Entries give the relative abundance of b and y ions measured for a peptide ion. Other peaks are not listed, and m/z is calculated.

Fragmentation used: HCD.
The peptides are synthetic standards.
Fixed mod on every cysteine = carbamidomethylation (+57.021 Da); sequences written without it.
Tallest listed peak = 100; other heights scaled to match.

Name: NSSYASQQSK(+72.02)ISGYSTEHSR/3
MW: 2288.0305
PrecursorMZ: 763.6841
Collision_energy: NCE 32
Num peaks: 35
175.119 74 y1+
200.109 5 y3++
202.082 100 b2+
262.151 15 y2+
358.670 7 y6++
399.210 22 y3+
452.178 1 b4+
468.712 4 y8++
512.228 20 y9++
568.770 2 y10++
577.260 7 b10++
629.300 20 y5+
633.802 5 b11++
668.828 15 y11++
712.344 36 y12++
716.332 58 y6+
776.374 6 y13++
866.364 1 b8+
879.396 30 y7+
881.400 4 b16++
883.919 29 y15++
919.437 41 y16++
936.417 54 y8+
953.396 13 b9+
1000.969 30 y17++
1014.451 1 b18++
1023.449 91 y9+
1057.967 3 b19++
1136.533 48 y10+
1266.596 3 b11+
1336.649 13 y11+
1423.681 15 y12+
1551.740 13 y13+
1573.713 2 b14+
1679.798 1 y14+

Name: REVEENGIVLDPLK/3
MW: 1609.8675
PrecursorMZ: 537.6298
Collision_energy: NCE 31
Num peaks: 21
147.113 46 y1+
257.635 1 b4++
260.197 11 y2+
286.151 10 b2+
342.718 8 y6++
357.250 76 y3+
385.219 21 b3+
407.688 26 b7++
464.230 4 b8++
472.277 18 y4+
514.262 16 b4+
585.361 40 y5+
643.305 26 b5+
684.429 100 y6+
757.348 5 b6+
797.513 2 y7+
814.369 98 b7+
854.535 10 y8+
927.453 9 b8+
968.578 1 y9+
1026.521 1 b9+

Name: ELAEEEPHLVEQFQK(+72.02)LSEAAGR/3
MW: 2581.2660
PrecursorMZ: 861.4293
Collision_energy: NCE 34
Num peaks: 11
175.119 26 y1+
232.140 13 y2+
243.134 23 b2+
374.215 30 y4+
590.289 88 y6+
703.373 100 y7+
903.489 51 y8+
1031.548 18 y9+
1178.616 21 y10+
1435.718 21 y12+
1534.786 23 y13+